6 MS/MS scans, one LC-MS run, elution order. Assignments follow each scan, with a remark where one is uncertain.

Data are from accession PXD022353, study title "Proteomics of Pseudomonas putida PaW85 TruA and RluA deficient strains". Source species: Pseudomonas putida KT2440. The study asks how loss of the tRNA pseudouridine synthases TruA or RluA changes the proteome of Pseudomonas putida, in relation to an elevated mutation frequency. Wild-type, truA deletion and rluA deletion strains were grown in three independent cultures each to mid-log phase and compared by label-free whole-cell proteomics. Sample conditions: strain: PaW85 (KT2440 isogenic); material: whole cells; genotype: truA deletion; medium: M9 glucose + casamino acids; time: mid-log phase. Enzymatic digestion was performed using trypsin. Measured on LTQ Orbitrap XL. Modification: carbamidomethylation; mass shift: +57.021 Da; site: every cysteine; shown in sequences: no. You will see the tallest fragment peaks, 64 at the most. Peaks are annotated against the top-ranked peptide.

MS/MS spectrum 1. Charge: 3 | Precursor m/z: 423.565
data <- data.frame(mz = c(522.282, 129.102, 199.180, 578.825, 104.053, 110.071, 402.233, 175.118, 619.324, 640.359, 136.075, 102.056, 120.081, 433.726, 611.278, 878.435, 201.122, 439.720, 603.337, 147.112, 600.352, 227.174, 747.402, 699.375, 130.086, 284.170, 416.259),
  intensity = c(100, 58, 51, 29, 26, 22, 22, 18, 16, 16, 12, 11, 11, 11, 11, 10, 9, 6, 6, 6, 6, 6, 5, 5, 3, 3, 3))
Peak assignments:
147.112	y1
284.170	y2
640.359	y5
433.726	y7^2
402.233	b4
129.102	y1-H2O
130.086	y1-NH3
102.056	imm E
110.071	imm H
Proposed sequence: KSSVPEGLWHK with an M+1 precursor - 90%
Modifications: none
Matched intensity: 31%
Cleavages seen: 4 of 10
Species: Pseudomonas putida

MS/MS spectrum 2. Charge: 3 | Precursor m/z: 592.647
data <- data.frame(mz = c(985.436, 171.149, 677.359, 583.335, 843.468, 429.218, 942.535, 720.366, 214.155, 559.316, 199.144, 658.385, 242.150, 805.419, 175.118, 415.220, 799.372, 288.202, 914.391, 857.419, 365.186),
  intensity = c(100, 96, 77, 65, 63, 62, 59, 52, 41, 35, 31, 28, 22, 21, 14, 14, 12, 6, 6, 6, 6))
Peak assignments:
175.118	y1
288.202	y2
677.359	y5
805.419	y6
720.366	b6
857.419	b7
429.218	b7^2
Proposed sequence: ARTYLDHLQPEYLR with an M+1 precursor - 90%
Modifications: none
Matched intensity: 29%
Cleavages seen: 6 of 13
Species: Pseudomonas putida

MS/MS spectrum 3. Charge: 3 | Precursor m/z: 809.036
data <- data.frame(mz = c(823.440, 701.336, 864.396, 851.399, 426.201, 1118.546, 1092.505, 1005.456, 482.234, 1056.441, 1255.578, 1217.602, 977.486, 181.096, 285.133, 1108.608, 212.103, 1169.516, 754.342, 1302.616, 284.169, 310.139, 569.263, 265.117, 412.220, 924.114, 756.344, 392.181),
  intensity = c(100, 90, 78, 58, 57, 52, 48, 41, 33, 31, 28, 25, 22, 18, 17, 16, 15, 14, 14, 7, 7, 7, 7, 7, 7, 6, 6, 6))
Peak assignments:
284.169	y2
701.336	y7
864.396	y8
977.486	y9
1092.505	y10
1255.578	y11
285.133	b2
756.344	b7
1056.441	b10
1169.516	b11
392.181	int(LYD)
Proposed sequence: FHGQNTANGELYDLYGMSAAHK with an M+1 precursor - 85%
Modifications: none
Matched intensity: 43%
Cleavages seen: 9 of 21
Species: Pseudomonas putida

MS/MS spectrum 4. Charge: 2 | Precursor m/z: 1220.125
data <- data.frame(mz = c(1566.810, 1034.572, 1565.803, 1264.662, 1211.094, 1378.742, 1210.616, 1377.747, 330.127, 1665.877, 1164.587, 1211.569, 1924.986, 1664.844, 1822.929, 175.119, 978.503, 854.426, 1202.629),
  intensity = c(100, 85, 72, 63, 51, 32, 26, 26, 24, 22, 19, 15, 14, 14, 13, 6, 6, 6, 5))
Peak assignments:
175.119	y1
1034.572	y9
1264.662	y11
1377.747	y12
1565.803	y14
1822.929	y17
330.127	b3
854.426	b9-H2O
1210.616	prec-NH3^2
1378.742	y12+i
1566.810	y14+i
Proposed sequence: EAEIATGTVGMITEPAQAEHILR with an M+2 precursor - 90%
Modifications: none
Matched intensity: 76%
Cleavages seen: 7 of 22
Species: Pseudomonas putida

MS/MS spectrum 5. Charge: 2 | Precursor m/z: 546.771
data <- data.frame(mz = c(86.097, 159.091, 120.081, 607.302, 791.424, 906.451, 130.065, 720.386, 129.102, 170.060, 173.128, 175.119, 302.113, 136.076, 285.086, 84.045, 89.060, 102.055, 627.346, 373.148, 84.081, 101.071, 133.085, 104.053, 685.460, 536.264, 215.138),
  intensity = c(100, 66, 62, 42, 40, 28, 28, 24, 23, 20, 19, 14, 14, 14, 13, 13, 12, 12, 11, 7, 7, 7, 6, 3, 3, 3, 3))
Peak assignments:
175.119	y1
536.264	y4
607.302	y5
720.386	y6
791.424	y7
906.451	y8
302.113	b2
373.148	b3
285.086	b2-NH3
86.097	imm L/I
104.053	imm M
159.091	imm W
Proposed sequence: WN(deam)ALAMVMR - 99%
Modifications: deamidation on N2
Matched intensity: 60%
Cleavages seen: 6 of 8
Species: Pseudomonas putida

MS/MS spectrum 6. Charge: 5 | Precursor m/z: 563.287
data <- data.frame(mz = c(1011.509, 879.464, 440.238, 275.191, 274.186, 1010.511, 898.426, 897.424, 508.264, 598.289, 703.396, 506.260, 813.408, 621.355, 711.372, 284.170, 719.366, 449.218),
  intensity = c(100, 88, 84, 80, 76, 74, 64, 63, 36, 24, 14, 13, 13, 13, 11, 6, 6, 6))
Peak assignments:
284.170	y2
598.289	y5
711.372	y6
879.464	y8
440.238	y8^2
719.366	y14^2
Proposed sequence: M(ox)KEWLDEIKWSSDGLVPAIAQDHK - 60%